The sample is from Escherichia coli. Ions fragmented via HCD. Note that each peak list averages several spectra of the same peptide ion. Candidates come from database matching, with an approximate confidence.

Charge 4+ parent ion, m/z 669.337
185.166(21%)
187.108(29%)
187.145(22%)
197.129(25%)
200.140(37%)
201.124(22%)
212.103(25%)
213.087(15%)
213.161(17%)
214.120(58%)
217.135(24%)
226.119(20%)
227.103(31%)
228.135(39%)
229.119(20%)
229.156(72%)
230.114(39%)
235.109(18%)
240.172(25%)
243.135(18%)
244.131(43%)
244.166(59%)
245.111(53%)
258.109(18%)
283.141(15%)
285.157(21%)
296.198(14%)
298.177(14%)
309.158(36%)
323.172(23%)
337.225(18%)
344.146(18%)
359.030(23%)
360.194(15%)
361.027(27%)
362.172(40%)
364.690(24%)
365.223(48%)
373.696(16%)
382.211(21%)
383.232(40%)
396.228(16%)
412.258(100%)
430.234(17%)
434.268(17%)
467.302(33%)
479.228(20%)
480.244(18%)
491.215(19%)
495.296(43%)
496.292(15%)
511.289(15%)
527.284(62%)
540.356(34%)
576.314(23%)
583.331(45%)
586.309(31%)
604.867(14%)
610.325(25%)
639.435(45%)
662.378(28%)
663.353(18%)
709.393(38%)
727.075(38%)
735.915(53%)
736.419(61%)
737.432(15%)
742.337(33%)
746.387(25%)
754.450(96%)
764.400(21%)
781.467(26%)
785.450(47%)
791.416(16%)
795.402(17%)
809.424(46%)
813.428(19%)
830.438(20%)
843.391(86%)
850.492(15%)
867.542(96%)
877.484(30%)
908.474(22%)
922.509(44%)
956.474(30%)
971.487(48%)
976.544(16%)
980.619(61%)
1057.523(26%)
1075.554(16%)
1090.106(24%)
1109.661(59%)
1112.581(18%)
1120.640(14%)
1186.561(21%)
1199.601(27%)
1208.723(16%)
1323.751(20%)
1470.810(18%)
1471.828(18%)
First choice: AAAAPVTGPLADDPIQETITFDDFAK, fairly high, 90%
Mods: none; Matched intensity: 14%; Protein match: Methionine--tRNA ligase (metG, P00959); Location: 553-578
Matched peaks: 200.140: y2-H2O, 201.124: y2-NH3, 214.120: b3, 285.157: b4, 365.223: y3, 382.211: b5, 480.244: y4, 742.337: y6, 843.391: y7, 956.474: y8, 1057.523: y9, 1186.561: y10